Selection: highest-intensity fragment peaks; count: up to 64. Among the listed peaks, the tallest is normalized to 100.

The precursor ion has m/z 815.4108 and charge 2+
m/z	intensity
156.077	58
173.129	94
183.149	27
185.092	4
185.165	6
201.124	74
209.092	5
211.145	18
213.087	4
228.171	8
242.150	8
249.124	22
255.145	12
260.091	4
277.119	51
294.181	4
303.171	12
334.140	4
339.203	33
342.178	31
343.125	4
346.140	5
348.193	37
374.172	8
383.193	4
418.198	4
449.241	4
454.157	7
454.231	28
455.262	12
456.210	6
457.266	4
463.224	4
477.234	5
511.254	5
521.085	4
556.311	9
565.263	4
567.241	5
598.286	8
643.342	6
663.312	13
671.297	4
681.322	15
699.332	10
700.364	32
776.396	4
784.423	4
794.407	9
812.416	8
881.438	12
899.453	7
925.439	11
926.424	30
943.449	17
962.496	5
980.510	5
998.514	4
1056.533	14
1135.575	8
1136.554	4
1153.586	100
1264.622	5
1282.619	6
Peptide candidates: {"SIFEPLQDGSTISVH": "99%"}
Mods: none
Theoretical neutral mass: 1628.8046 Da
Precursor mass error: +1.5 ppm
Bonds covered: 12 of 14
Protein: Galectin (lec-10, G5EBV4)
Peptide ends: one end was not made by the enzyme
Stretches of unproven order: S1-I2, Q7-D8
Labelled peaks: y1 +H at 156.08; y2 +V at 255.15; y3 +S at 342.18; y4 +I at 455.26; y5 +T at 556.31; y6 +S at 643.34; y7 +G at 700.36; y9 +QD at 943.45; y10 +L at 1056.53; y11 +P at 1153.59; y12 +E at 1282.62; b2 +SI at 201.12; b3 +F at 348.19; b4 +E at 477.23; y9-H2O at 925.44; y9-NH3 at 926.42; y9-H2O^2 at 463.22; y11-H2O at 1135.58; y11-NH3 at 1136.55; y12-H2O at 1264.62; a2 at 173.13; a4 at 449.24; internal PL-CO at 183.15; internal PL at 211.15; internal LQ at 242.15; internal FE-CO at 249.12; internal FE at 277.12; internal PLQ at 339.20; internal FEP at 374.17; internal PLQD at 454.23; internal PLQDG at 511.25; internal PLQDGS at 598.29

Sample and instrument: The specimen is from Caenorhabditis elegans. Experimental condition: strain: syp-4::ha(ie29); gfp::cosa-1(meIs8); genotype: HA-tagged SYP-4, GFP-tagged COSA-1; material: meiotic nuclei from germline; time: young adult (48 hours after L1); medium: peptone-enriched nematode growth medium with E. coli OP50; treatment: bait: anti-HA antibody (SYP-4::HA); extract: anti-HA immunoprecipitation, in-gel digestion. The digest was prepared with chymotrypsin.